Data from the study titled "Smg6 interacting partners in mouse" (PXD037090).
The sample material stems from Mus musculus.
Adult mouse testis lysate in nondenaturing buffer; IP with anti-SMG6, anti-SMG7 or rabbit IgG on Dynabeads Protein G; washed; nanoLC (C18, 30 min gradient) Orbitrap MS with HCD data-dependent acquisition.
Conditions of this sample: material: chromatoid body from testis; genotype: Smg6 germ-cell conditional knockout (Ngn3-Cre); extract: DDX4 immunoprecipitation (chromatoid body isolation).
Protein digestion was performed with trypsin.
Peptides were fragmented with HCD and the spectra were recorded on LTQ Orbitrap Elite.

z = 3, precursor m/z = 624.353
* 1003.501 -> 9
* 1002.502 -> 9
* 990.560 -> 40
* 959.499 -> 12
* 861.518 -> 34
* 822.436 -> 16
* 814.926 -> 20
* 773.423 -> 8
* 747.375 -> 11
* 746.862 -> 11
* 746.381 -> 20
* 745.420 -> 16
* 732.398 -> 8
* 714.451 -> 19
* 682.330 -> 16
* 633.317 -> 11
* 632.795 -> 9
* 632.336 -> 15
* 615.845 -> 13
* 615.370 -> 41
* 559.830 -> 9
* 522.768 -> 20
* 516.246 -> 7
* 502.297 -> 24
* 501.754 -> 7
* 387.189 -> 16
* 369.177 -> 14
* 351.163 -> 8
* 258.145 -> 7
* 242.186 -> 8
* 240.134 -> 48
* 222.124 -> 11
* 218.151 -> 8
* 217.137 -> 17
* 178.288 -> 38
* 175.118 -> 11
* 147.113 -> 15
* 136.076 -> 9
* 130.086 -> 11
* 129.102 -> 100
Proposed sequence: VKDLTVQKADDVVWVR, strong
Chemical formula: C84H139N23O25
Organism: Mus musculus
Matched peaks: 822.436 = y14++, 959.499 = y8, 175.118 = y1, 222.124 = y3-NH3++, 773.423 = y6